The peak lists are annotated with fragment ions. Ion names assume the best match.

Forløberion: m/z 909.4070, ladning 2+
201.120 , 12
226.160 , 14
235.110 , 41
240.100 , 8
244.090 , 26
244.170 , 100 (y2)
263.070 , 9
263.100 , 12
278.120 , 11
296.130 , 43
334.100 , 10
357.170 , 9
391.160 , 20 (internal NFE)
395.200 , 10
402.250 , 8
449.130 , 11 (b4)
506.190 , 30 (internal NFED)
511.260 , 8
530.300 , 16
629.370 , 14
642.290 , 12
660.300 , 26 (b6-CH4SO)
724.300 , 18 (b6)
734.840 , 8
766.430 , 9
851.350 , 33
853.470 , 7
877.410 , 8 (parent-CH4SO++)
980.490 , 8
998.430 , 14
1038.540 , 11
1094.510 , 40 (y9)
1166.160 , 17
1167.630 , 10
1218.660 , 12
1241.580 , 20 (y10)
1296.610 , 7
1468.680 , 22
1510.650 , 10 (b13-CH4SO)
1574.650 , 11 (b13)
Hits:
1) GEM[Oxidation]DKFPTFNFEDPK | very likely
Modifications: oxidation on M3; Elemental formula: C82H116N18O27S; Monoisotopic mass: 1816.7978 Da; Mass error: +0.9 ppm; Share of listed intensity explained: 41%; Backbone bonds with an ion: 4 of 14; From protein: ATP synthase peripheral stalk subunit F6, mitochondrial (Atp5pf, P21571); Taxon: Rattus norvegicus; Neutral mass: 1816.799 Da; Residues the ladder does not order: G1-D4, P7-D13, P14-K15

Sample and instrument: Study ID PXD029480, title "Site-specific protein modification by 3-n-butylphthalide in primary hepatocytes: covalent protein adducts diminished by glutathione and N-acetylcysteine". Sample: Rattus norvegicus. The protein sample was treated with trypsin for digestion. Analysis was carried out on Q Exactive HF-X.